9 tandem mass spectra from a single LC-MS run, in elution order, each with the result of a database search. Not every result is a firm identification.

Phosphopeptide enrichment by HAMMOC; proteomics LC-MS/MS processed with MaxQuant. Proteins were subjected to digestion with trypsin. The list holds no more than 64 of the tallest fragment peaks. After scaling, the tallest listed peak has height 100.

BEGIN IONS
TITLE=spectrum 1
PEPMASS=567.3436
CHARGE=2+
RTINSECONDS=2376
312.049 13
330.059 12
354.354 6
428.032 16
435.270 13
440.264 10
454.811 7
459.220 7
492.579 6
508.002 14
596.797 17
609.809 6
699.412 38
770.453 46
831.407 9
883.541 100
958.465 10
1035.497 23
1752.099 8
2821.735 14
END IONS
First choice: HLLAPVGSIAR [0.90]
Mods: none
Chemical formula: C51H88N16O13
Monoisotopic mass: 1132.6717 Da
Matched intensity: 53%
Cleavages seen: 3 of 10
Labelled peaks:
- b4, 435.27
- y7, 699.41
- y8, 770.45
- y9, 883.54

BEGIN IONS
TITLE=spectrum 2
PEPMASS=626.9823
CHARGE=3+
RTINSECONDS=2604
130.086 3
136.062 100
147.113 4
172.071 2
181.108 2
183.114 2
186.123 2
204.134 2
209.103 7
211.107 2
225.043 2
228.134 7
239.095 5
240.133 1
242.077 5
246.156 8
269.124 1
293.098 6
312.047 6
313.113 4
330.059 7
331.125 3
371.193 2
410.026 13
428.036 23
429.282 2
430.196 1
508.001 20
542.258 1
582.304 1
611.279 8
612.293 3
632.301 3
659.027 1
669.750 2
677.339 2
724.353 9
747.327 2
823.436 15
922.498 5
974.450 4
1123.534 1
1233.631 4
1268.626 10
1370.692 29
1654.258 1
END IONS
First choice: VQLQELGHQVDAAEDAR [0.90]
Mods: none
Chemical formula: C78H127N25O29
Monoisotopic mass: 1877.9232 Da
Matched intensity: 7%
Cleavages seen: 5 of 16
Labelled peaks:
- b2-NH3, 211.11
- b2, 228.13
- y2, 246.16
- y6, 632.30
- y7, 747.33
- y9, 974.45

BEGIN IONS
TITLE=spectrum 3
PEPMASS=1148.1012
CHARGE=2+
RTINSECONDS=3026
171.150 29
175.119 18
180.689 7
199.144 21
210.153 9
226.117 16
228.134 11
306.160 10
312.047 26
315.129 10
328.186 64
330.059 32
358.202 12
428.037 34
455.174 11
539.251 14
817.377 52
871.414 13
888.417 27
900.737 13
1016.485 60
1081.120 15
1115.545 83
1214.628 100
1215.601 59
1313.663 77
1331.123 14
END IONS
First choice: VVEVQGEQLVVVQAAQEQGER [0.90]
Mods: none
Chemical formula: C97H163N29O35
Monoisotopic mass: 2294.1866 Da
Matched intensity: 45%
Cleavages seen: 7 of 20
Labelled peaks:
- a2, 171.15
- y1, 175.12
- b2, 199.14
- internal-VQ, 228.13
- internal-QGE, 315.13
- b3, 328.19
- y7, 817.38
- y8, 888.42
- y9, 1016.49
- y10, 1115.55

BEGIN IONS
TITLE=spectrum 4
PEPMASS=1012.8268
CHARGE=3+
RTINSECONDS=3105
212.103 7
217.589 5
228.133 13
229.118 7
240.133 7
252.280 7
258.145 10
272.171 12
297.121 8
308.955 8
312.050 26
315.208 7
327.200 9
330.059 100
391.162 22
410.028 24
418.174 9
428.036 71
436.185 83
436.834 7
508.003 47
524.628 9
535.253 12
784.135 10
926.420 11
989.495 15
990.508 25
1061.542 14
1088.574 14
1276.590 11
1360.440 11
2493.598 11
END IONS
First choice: EVFQDLNHHGVYHSGEVVGLGNLVC(cam)EK [0.60] or anything else [0.40]
Labelled peaks:
- internal-GLG, 228.13
- b2, 229.12
- y2-H2O, 258.15
- internal-NLV, 327.20
- internal-FQD, 391.16
- y3-H2O, 418.17
- y3, 436.19
- y4, 535.25
- y10, 1088.57

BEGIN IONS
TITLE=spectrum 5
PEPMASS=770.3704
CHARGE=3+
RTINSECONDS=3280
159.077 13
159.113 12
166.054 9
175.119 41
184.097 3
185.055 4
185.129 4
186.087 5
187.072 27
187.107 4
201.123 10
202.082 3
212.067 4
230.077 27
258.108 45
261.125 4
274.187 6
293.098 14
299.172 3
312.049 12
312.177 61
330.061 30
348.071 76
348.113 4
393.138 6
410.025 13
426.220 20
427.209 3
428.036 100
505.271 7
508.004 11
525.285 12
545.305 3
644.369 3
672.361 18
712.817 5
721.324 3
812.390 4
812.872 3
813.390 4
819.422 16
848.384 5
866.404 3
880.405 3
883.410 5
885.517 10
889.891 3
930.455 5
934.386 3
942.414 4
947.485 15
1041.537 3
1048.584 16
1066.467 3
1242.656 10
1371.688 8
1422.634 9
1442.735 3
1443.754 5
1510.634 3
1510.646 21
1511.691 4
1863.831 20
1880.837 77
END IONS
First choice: DNYAAANFAEGHYLQVEVAAR [0.99]
Mods: none
Chemical formula: C102H149N29O33
Monoisotopic mass: 2308.0873 Da
Matched intensity: 15%
Cleavages seen: 10 of 20
Labelled peaks:
- y1, 175.12
- a2, 202.08
- b2-H2O, 212.07
- b2, 230.08
- b3, 393.14
- y5, 545.31
- y6, 644.37
- y8, 885.52
- y9, 1048.58
- y11, 1242.66
- y12, 1371.69
- y13, 1442.74

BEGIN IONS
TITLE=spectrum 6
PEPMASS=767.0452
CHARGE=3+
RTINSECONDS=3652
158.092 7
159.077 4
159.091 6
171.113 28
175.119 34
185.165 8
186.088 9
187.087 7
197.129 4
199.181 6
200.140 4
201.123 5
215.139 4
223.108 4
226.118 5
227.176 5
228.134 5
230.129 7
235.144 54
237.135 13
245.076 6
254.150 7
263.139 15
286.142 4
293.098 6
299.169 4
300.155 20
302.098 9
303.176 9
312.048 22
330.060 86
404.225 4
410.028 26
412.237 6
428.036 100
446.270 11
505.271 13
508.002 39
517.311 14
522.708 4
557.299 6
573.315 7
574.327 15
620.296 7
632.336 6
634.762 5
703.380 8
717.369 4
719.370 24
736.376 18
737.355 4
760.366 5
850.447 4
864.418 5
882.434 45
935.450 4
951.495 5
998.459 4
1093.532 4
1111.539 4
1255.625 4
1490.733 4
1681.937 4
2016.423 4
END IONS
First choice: GIEIVSYQGQDNIYSDLTAGR [0.90]
Mods: none
Chemical formula: C99H155N27O36
Monoisotopic mass: 2298.1128 Da
Matched intensity: 24%
Cleavages seen: 9 of 20
Labelled peaks:
- y1-NH3, 158.09
- b2, 171.11
- y1, 175.12
- b3, 300.16
- y3, 303.18
- y4, 404.23
- y5, 517.31
- y6, 632.34
- y7, 719.37
- y14-H2O²⁺, 760.37
- y8-H2O, 864.42
- y8, 882.43

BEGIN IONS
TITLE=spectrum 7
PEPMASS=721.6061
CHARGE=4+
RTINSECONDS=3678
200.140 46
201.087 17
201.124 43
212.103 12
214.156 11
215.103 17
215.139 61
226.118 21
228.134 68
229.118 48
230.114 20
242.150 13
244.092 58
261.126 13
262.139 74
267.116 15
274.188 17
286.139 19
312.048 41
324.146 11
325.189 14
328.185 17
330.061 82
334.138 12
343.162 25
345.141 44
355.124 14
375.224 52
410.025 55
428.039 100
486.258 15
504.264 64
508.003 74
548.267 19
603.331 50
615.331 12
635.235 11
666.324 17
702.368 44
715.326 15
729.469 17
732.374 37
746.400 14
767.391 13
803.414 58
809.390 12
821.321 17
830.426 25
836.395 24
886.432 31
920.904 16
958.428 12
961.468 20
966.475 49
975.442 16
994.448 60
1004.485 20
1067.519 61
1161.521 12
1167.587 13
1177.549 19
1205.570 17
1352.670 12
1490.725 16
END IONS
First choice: LTQDVLNIAC(cam)EHHWVTYAEVEIDK [0.99]
Mods: carbamidomethylation on C10
Chemical formula: C128H195N33O41S
Monoisotopic mass: 2882.3909 Da
Matched intensity: 34%
Cleavages seen: 12 of 23
Labelled peaks:
- b2, 215.14
- y2, 262.14
- b3-H2O, 325.19
- internal-DVL, 328.19
- internal-QDV, 343.16
- internal-TQD, 345.14
- y3, 375.22
- y4-H2O, 486.26
- y4, 504.26
- y5, 603.33
- y6, 732.37
- b7-NH3, 767.39
- y7, 803.41
- y20³⁺, 809.39
- y15²⁺, 958.43
- y8, 966.48
- y9, 1067.52
- y11, 1352.67

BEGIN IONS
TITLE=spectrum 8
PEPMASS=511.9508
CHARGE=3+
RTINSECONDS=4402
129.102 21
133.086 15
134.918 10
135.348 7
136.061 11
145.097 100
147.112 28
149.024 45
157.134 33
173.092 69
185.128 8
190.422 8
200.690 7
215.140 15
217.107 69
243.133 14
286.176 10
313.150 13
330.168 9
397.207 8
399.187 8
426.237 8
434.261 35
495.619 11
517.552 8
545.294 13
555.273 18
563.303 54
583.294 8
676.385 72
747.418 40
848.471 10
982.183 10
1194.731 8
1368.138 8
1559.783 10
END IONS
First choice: TAIESALTALESSLK [0.99]
Mods: none
Chemical formula: C66H116N16O25
Monoisotopic mass: 1532.8298 Da
Matched intensity: 68%
Cleavages seen: 8 of 14
Labelled peaks:
- y1-H2O, 129.10
- a2, 145.10
- y1, 147.11
- internal-AI-CO, 157.13
- b2, 173.09
- internal-AI, 185.13
- internal-LT, 215.14
- internal-IE, 243.13
- b3, 286.18
- internal-IES, 330.17
- b4-H2O, 397.21
- y4, 434.26
- y5-H2O, 545.29
- b6-H2O, 555.27
- y5, 563.30
- y6, 676.39
- y7, 747.42
- y8, 848.47

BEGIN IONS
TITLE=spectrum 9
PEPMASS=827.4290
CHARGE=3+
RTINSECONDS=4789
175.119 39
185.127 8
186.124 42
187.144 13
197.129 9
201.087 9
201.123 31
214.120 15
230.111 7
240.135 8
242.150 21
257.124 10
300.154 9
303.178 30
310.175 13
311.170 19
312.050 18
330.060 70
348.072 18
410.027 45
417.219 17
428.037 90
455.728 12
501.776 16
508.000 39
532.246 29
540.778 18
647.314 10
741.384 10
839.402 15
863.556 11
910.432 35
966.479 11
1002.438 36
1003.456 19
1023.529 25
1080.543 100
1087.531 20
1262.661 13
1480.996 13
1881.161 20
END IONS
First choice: RGPAEQAEALGISLAEELLDNGAR [0.90]
Mods: none
Chemical formula: C104H174N32O38
Monoisotopic mass: 2479.2667 Da
Matched intensity: 39%
Cleavages seen: 9 of 23
Labelled peaks:
- y1, 175.12
- internal-ALG, 242.15
- y3, 303.18
- y4, 417.22
- b9²⁺, 455.73
- y5, 532.25
- b11²⁺, 540.78
- y7-NH3, 741.38
- b8, 839.40
- b9, 910.43
- b10, 1023.53
- b11, 1080.54
- y10, 1087.53
- b13-H2O, 1262.66